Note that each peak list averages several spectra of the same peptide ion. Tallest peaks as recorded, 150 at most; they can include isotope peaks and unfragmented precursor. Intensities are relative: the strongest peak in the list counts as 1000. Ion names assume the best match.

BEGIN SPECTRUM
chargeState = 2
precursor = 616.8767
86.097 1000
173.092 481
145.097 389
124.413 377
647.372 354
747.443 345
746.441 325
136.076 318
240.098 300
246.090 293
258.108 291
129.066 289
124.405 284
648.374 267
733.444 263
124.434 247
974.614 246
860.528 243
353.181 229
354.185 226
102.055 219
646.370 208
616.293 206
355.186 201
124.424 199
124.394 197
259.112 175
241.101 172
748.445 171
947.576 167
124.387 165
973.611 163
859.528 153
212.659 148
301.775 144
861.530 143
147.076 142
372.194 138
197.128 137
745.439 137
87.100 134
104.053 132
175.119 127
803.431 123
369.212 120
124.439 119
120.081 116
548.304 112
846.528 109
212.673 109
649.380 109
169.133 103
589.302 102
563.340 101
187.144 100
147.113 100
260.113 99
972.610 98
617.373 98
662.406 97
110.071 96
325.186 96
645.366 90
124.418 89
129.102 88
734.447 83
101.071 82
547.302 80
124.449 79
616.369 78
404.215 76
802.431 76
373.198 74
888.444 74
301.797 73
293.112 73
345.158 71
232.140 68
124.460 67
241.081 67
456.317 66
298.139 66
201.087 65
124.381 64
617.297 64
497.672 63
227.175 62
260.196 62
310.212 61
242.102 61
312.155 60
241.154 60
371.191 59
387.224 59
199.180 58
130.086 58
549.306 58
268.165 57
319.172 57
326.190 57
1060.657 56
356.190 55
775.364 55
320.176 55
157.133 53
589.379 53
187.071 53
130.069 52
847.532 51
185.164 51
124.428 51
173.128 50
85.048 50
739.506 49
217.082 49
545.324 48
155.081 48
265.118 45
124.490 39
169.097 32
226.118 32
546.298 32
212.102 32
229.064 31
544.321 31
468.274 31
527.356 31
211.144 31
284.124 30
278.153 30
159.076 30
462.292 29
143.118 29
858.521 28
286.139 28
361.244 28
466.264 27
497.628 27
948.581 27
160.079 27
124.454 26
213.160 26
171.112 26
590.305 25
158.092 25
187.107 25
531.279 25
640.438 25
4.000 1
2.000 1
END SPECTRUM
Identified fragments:
m/z 147.113: y1 +K
m/z 260.196: y2 +L
m/z 361.244: y3 +T
m/z 462.292: y4 +T
m/z 563.340: y5 +T
m/z 662.406: y6 +V
m/z 733.444: y7 +A
m/z 846.528: y8 +L
m/z 947.576: y9 +T
m/z 1060.657: y10 +L
m/z 173.092: b2 +TA
m/z 387.224: b4 +LT
m/z 129.102: y1-H2O
m/z 130.086: y1-NH3
m/z 545.324: y5-H2O
m/z 155.081: b2-H2O
m/z 268.165: b3-H2O
m/z 369.212: b4-H2O
m/z 145.097: a2
m/z 86.097: imm L/I
m/z 87.100: imm L/I iso1
m/z 734.447: y7 iso1
m/z 847.532: y8 iso1
m/z 948.581: y9 iso1
Rank 1: TALTLAVTTTLK
Chance of being right: 0.99
PTMs: none | Elemental formula: C55H101N13O18 | Calculated monoisotopic mass: 1231.7388 Da | Cleavages seen: 10 of 11 | Protein: Fumarase E (fumE, P11663) | Position in protein: 154-165 | Organism: Escherichia coli | Order taken from the database: T1-A2

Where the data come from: Taxonomy: Escherichia coli. Fragment ions were generated by HCD.